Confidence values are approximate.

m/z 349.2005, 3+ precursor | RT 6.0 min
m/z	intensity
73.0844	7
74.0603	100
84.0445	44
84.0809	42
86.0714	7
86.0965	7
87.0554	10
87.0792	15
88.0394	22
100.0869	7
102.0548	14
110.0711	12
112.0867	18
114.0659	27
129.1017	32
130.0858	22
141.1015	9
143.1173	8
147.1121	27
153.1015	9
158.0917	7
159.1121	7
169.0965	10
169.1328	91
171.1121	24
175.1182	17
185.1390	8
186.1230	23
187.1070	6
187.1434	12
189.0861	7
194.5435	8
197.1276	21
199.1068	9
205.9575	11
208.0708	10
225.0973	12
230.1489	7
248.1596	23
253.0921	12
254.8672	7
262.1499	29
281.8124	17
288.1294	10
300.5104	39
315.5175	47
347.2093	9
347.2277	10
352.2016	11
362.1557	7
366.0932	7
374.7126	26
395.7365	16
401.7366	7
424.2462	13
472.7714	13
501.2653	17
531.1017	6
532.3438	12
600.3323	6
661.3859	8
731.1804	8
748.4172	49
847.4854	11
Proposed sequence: TPVSEK[Carbamidomethyl]VTK, probability 0.90
Mods: carbamidomethylation on K6; Bond coverage: 8 of 8
Identified fragments: y1 2+ = 74.0603 | immonium E-H2O = 84.0445 | immonium K-NH3 = 84.0809 | immonium E = 102.0548 | y1-H2O = 129.1017 | y1-NH3 = 130.0858 | y1 = 147.1121 | a2 = 171.1121 | b2 = 199.1068 | y2-H2O = 230.1489 | y2 = 248.1596 | y8 3+ = 315.5175 | y3 = 347.2277 | y6 2+ = 374.7126 | y7 2+ = 424.2462 | y8 2+ = 472.7714 | int(VSEK[Carbamidomethyl]) = 501.2653 | y4 = 532.3438 | y5 = 661.3859 | y6 = 748.4172 | y7 = 847.4854

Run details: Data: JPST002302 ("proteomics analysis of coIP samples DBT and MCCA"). Material from Mus musculus was analysed. enzyme=trypsin. For these measurements the instrument was Q Exactive and fragmentation was done by HCD.